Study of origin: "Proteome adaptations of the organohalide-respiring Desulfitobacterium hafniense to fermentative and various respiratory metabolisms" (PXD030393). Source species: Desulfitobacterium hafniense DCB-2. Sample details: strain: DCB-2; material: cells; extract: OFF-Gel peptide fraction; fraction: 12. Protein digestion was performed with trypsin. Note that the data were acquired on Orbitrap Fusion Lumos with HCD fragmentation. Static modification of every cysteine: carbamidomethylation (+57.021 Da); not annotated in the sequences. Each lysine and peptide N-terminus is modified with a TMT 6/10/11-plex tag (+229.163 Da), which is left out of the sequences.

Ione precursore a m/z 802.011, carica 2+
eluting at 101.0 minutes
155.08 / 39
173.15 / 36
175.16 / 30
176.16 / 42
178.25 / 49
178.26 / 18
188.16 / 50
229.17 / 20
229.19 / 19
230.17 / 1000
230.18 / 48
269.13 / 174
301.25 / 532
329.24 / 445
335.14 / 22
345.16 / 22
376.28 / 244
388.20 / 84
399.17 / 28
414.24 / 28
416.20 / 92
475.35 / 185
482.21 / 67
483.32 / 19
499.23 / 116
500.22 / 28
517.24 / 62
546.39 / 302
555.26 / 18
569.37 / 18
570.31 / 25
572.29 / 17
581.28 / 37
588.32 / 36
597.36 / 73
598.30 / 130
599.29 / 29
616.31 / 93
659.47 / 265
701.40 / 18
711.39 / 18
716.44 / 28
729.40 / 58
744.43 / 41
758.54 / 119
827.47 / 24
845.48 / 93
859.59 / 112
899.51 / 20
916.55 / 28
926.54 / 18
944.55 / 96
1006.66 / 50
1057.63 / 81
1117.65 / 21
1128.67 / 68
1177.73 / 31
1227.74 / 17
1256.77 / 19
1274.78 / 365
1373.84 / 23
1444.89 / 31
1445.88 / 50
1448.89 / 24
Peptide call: VPGNFTVIAVK, probability 99%
Calculated monoisotopic mass: 1601.9911 Da
Cleavages seen: 10 of 10
Protein's organism: Desulfitobacterium hafniense
Measured neutral mass: 1602.007 Da
Stretches of unproven order: none
Explained peaks: 155.08 is internal PG, 230.17 is intact tag, 269.13 is internal PGN, 301.25 is a1, 329.24 is b1, 376.28 is y1, 416.20 is internal PGNF, 475.35 is y2, 483.32 is b3, 517.24 is internal PGNFT, 546.39 is y3, 569.37 is a4, 597.36 is b4, 616.31 is internal PGNFTV, 659.47 is y4, 716.44 is a5, 744.43 is b5, 758.54 is y5, 827.47 is b6-H2O, 845.48 is b6, 859.59 is y6, 916.55 is a7, 926.54 is b7-H2O, 944.55 is b7, 1006.66 is y7, 1057.63 is b8, 1128.67 is b9, 1177.73 is y9, 1227.74 is b10, 1256.77 is y10-H2O, 1274.78 is y10